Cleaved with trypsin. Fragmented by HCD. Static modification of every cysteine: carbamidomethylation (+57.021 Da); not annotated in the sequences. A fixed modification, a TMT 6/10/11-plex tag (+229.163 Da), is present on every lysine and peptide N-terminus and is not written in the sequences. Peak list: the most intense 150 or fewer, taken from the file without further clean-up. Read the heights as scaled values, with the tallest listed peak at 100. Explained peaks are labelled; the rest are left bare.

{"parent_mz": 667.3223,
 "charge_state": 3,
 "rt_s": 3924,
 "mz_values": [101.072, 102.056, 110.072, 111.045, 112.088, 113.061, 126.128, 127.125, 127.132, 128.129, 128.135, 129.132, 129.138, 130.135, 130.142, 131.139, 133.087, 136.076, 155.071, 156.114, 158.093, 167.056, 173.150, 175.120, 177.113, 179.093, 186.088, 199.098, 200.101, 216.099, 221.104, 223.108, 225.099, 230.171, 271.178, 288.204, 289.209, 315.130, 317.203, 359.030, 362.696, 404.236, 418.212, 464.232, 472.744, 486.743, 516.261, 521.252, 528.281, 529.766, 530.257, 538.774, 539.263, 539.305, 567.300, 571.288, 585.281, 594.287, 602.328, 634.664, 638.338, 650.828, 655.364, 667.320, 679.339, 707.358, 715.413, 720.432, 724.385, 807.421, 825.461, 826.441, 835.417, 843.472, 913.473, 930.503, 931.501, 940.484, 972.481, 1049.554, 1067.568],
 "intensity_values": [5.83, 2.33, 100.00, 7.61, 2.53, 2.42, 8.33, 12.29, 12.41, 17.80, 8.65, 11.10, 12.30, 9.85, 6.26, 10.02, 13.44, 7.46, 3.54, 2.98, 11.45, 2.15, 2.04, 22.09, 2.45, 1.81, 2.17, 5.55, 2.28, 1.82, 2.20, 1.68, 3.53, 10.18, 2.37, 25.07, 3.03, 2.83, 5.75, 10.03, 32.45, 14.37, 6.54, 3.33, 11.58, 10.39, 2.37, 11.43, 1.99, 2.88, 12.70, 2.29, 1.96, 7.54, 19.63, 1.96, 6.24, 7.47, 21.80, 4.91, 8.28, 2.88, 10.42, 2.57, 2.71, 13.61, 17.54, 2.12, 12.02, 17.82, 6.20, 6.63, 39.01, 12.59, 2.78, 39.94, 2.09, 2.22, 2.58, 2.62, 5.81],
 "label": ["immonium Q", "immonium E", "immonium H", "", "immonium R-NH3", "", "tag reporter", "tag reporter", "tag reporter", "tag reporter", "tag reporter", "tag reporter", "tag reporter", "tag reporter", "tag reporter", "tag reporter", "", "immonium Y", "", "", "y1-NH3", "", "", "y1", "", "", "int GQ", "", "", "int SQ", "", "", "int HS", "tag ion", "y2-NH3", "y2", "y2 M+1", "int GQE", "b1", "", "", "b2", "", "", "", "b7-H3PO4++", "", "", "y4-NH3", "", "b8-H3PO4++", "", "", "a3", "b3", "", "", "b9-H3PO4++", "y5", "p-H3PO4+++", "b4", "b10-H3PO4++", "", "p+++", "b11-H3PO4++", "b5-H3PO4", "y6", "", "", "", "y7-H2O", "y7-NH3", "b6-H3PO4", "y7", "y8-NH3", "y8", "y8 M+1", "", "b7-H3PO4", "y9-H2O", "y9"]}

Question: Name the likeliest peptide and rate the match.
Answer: {"SSYAS[+79.9663]QHSQLGQELR": "99%"}